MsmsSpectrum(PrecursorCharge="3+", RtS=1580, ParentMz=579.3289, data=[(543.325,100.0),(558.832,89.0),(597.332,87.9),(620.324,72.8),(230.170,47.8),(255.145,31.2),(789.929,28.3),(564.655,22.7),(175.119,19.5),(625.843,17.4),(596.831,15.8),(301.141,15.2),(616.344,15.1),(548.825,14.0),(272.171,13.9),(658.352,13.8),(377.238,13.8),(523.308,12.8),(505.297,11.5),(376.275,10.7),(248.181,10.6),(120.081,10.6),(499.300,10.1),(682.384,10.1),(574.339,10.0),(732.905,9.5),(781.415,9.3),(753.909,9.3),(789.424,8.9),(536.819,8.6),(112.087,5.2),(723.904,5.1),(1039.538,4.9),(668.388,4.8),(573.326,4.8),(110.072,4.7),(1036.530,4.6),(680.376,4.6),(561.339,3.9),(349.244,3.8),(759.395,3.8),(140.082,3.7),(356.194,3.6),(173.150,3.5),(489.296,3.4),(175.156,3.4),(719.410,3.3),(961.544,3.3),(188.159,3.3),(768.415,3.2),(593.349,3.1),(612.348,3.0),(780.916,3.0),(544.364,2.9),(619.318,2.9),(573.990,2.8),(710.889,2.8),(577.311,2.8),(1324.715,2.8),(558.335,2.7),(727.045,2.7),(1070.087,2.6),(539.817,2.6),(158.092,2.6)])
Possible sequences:
- (tmt)-FQN(deam)K(tmt)TN(deam)GITPR (almost certain, 99%)
Mods: a TMT 6/10/11-plex tag on the N-terminus, deamidation on N3, a TMT 6/10/11-plex tag on K4 and deamidation on N6
Share of listed intensity explained: 70%
Bonds covered: 10 of 10
Source protein: Glycogen phosphorylase, muscle form (PYGM, P00489)
Order not shown by the fragments: none
Peak assignments: 112.09: immonium R-17, 120.08: immonium F, 158.09: y1-17, 175.12: y1, 230.17: whole tag, 255.15: y2-17, 272.17: y2, 349.24: a1, 356.19: y3-17, 377.24: b1, 489.30: b4^2+, 505.30: b2, 539.82: b5^2+, 543.33: y5, 558.83: y8^2+, 573.33: precursor-18^3+, 574.34: int N(deam)K(tmt)T, 597.33: b6^2+, 616.34: y9^2+, 620.32: b3, 625.84: b7^2+, 658.35: y6, 680.38: y10^2+, 682.38: b8^2+, 723.90: b9-18^2+, 732.91: b9^2+, 759.40: y7

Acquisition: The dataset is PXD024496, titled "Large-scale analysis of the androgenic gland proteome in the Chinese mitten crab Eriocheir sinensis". The sample was obtained from Eriocheir sinensis. Sample details: material: androgenic gland. Peptides were produced with trypsin as the protease. Instrument = Q Exactive HF; fragmentation = HCD.